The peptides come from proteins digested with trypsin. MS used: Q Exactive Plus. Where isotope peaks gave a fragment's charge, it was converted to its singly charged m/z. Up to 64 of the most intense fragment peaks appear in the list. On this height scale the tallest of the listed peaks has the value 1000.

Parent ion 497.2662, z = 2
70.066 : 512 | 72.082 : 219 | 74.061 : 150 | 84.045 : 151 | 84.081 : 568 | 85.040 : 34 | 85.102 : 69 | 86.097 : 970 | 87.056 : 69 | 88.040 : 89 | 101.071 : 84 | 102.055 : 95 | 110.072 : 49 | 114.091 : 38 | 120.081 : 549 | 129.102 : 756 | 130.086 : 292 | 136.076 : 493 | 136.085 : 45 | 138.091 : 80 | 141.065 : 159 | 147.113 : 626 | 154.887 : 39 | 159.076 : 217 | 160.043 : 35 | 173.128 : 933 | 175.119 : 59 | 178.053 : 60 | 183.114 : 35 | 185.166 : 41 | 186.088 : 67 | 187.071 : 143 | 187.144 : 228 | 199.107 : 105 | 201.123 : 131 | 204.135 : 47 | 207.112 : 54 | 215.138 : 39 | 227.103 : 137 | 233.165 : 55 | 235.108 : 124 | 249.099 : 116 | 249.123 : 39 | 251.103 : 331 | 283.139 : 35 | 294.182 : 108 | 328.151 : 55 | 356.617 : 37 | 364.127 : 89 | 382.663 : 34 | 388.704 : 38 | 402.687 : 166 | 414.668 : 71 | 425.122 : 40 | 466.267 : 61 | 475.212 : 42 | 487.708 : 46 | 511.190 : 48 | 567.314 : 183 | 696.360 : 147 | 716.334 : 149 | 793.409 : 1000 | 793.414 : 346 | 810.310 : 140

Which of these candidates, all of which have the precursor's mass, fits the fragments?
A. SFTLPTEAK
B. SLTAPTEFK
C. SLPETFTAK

Chosen: C (SLPETFTAK). Matched b and y ions: 2 for A, 4 for B and 6 for C.

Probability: 0.99
Labelled peaks:
  147.113 y_1
  466.267 y_4
  567.314 y_5
  696.360 y_6
  793.409 y_7
  201.123 b_2
  129.102 y_1-H2O
  130.086 y_1-NH3
  183.114 b_2-H2O
  173.128 a_2
  199.107 internal PE-CO
  227.103 internal PE
  249.123 internal TF
  328.151 internal PET
  70.066 imm P
  74.061 imm T
  84.045 imm E-H2O
  84.081 imm K-NH3
  86.097 imm L/I
  102.055 imm E
  120.081 imm F